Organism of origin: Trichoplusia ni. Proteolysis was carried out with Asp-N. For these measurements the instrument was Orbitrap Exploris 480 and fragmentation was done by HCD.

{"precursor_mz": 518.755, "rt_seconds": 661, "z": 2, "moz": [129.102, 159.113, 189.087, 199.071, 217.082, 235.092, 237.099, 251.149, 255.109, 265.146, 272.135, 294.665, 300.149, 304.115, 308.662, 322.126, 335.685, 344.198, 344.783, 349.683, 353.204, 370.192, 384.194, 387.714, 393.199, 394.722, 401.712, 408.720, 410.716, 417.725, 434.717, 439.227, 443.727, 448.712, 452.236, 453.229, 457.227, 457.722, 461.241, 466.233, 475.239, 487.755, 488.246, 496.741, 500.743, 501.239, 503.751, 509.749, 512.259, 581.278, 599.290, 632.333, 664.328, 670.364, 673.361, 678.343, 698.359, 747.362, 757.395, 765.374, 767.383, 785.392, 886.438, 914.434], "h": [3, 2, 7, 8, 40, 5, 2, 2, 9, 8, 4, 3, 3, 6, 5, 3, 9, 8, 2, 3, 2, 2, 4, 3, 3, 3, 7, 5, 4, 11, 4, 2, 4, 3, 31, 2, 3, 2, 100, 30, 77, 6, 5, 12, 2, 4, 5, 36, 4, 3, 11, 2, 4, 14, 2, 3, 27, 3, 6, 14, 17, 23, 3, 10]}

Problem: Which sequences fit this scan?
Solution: DRTRSVSES
Confidence: secure, 99%

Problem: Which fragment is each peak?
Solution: 235.092 -> y2; 322.126 -> y3; 664.328 -> y6; 765.374 -> y7; 461.241 -> y8^2+; 272.135 -> b2; 265.146 -> b4^2+; 308.662 -> b5^2+; 401.712 -> b7^2+; 466.233 -> b8^2+; 217.082 -> y2-H2O; 304.115 -> y3-H2O; 747.362 -> y7-H2O; 452.236 -> y8-H2O^2+; 255.109 -> b2-NH3; 512.259 -> b4-NH3; 599.290 -> b5-NH3; 300.149 -> b5-NH3^2+; 698.359 -> b6-NH3; 349.683 -> b6-NH3^2+; 785.392 -> b7-NH3; 393.199 -> b7-NH3^2+; 914.434 -> b8-NH3; 457.227 -> b8-H2O^2+; 457.722 -> b8-NH3^2+; 509.749 -> p-H2O^2+

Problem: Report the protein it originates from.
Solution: La-related protein 1-like (LOC113508673, A0A7E5X2W4), residues 1209 to 1217.